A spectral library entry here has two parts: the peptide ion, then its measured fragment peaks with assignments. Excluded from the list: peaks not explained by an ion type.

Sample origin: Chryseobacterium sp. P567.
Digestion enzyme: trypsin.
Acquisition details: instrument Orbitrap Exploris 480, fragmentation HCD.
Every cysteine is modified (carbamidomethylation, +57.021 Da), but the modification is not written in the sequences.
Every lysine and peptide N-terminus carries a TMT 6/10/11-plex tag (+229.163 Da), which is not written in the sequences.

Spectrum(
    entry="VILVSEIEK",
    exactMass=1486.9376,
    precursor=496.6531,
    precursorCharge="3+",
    mzs=[189.087, 199.071, 215.139, 217.082, 230.170, 243.134, 244.157, 301.244, 309.705, 329.238, 376.276, 414.328, 442.322, 487.307, 505.318, 527.412, 555.406, 618.402, 654.474, 723.496, 729.433, 741.506, 747.444, 834.475, 842.553, 852.537, 870.548],
    intensities=[75, 63, 76, 125, 186, 39, 52, 56, 26, 191, 592, 27, 498, 140, 999, 46, 921, 339, 332, 274, 51, 195, 63, 125, 58, 147, 210],
    ion=["int(SE-28)", "int(SE-18)", "int(EI-28)", "int(SE)", "tag ion", "int(EI)", "y2-18^2", "a1", "y3^2", "b1", "y1", "a2", "b2", "y2-18", "y2", "a3", "b3", "y3", "b4", "b5-18", "y4-18", "b5", "y4", "y5", "a6", "b6-18", "b6"]
)
Estimated confidence: near certain, 99%

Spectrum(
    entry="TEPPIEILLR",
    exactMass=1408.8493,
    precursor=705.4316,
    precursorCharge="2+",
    mzs=[158.092, 175.119, 230.170, 271.176, 288.203, 303.223, 331.218, 384.260, 432.265, 437.239, 442.249, 460.260, 475.805, 514.370, 550.323, 557.313, 663.407, 696.426, 767.448, 853.549, 896.491, 933.577, 950.602, 1009.575, 1079.644, 1122.660],
    intensities=[45, 407, 329, 78, 39, 88, 219, 45, 197, 87, 49, 593, 46, 207, 63, 101, 62, 114, 133, 116, 440, 59, 999, 188, 146, 122],
    ion=["y1-17", "y1", "tag ion", "y2-17", "y2", "a1", "b1", "y3-17", "a2", "int(EPPI)", "b2-18", "b2", "y8^2", "y4", "int(PPIEI)", "b3", "int(PPIEIL)", "precursor-18^2", "b5", "y7", "b6", "y8-17", "y8", "b7", "y9", "b8"]
)
Estimated confidence: near certain, 99%

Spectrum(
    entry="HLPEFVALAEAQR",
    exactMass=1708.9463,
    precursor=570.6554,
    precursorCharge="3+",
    mzs=[110.071, 120.081, 157.133, 175.119, 185.128, 199.108, 227.102, 230.170, 286.151, 289.187, 339.234, 353.708, 367.229, 374.171, 374.215, 427.242, 452.318, 476.777, 480.313, 503.256, 574.294, 678.413, 687.378, 706.408, 758.414, 825.480, 853.475, 857.481],
    intensities=[616, 902, 132, 307, 123, 104, 229, 348, 92, 92, 78, 696, 536, 219, 251, 654, 111, 95, 999, 284, 685, 88, 547, 559, 842, 143, 394, 181],
    ion=["H immonium", "F immonium", "int(AL-28)", "y1", "int(AL)", "int(PE-28)", "int(PE)", "tag ion", "y2-17", "b3^2", "a1", "b4^2", "b1", "int(PEF)", "y3", "b5^2", "a2", "b6^2", "b2", "y4", "y5", "a4", "y6", "b4", "y7", "a5", "b5", "y8"]
)
Estimated confidence: near certain, 99%

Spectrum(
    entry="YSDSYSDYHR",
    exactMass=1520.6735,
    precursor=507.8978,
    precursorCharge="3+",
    mzs=[110.071, 112.087, 136.076, 158.092, 175.119, 223.107, 230.170, 238.124, 251.103, 295.151, 295.638, 301.129, 312.178, 339.153, 365.239, 393.233, 462.255, 475.241, 480.265, 590.267, 595.292, 654.330, 659.289, 660.274, 664.312, 677.300, 682.322, 817.392, 840.360, 845.384, 1047.447],
    intensities=[215, 22, 999, 28, 210, 34, 98, 52, 22, 38, 21, 27, 100, 21, 22, 69, 37, 268, 65, 151, 522, 62, 32, 34, 104, 320, 363, 42, 43, 32, 33],
    ion=["H immonium", "R-17 immonium", "Y immonium", "y1-17", "y1", "int(SY-28)", "tag ion", "y3^2", "int(SY)", "y2-17", "y4^2", "int(YH)", "y2", "y5^2", "a1", "b1", "b2-18", "y3", "b2", "y4", "b3", "a4", "y5-18", "y5-17", "b4-18", "y5", "b4", "a5", "y6", "b5", "b7"]
)
Estimated confidence: near certain, 99%

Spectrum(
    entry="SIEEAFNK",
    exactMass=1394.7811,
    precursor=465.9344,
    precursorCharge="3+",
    mzs=[120.081, 230.170, 262.119, 310.684, 317.202, 376.276, 402.291, 430.286, 473.292, 490.318, 531.334, 559.328, 620.359, 637.387, 660.376, 670.360, 688.371, 708.424, 731.413, 741.398, 759.408, 906.475],
    intensities=[999, 227, 15, 17, 72, 275, 46, 184, 113, 556, 42, 343, 28, 168, 135, 21, 633, 27, 67, 33, 288, 15],
    ion=["F immonium", "tag ion", "int(FN)", "y3-17^2", "b1", "y1", "a2", "b2", "y2-17", "y2", "a3", "b3", "y3-17", "y3", "a4", "b4-18", "b4", "y4", "a5", "b5-18", "b5", "b6"]
)
Estimated confidence: near certain, 99%